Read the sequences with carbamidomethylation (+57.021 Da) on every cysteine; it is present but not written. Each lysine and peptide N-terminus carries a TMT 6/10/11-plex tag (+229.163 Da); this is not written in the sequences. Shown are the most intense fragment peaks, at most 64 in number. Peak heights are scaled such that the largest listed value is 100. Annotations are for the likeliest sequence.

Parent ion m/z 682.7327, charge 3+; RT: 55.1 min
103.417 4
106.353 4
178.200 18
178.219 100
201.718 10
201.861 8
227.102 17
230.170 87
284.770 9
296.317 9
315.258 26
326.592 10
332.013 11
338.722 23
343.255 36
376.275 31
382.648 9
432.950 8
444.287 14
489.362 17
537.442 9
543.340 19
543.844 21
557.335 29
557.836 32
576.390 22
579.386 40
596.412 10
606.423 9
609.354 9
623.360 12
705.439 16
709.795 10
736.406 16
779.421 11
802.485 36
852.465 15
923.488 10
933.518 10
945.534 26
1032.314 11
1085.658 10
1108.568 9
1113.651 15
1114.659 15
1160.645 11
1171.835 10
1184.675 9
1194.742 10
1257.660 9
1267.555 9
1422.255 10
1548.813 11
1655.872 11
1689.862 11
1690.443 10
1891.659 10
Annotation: [(376.275, "y1"), (489.362, "y2"), (576.390, "y3"), (705.439, "y4"), (802.485, "y5"), (933.518, "y6"), (852.465, "y13++"), (343.255, "b1"), (596.412, "b3"), (444.287, "b6++"), (1113.651, "b8"), (557.335, "b8++"), (779.421, "b12++"), (579.386, "b3-NH3"), (338.722, "b4-NH3++"), (315.258, "a1"), (230.170, "tag ion"), (557.836, "b8++ iso1"), (1114.659, "b8 iso1")]
Best candidate: LPRPPPPEMPESLK
Certainty: 99%
Alternative assignments: n/a
PTMs: only the fixed ones; Mass error: +0.7 ppm; Intensity explained: 49%; Bond coverage: 9 of 13; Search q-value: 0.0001; From protein: Solute carrier family 25 member 3 (Slc25a3, Q8VEM8); Location: 337-350; Taxon: Mus musculus

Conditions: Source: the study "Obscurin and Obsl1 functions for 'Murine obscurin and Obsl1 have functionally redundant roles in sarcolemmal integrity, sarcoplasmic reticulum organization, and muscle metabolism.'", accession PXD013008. The sample was taken from Mus musculus. Recorded for this sample: run type: fraction series; material: tibialis anterior muscle. The digest was prepared with trypsin. Setup: LTQ Orbitrap Elite, HCD.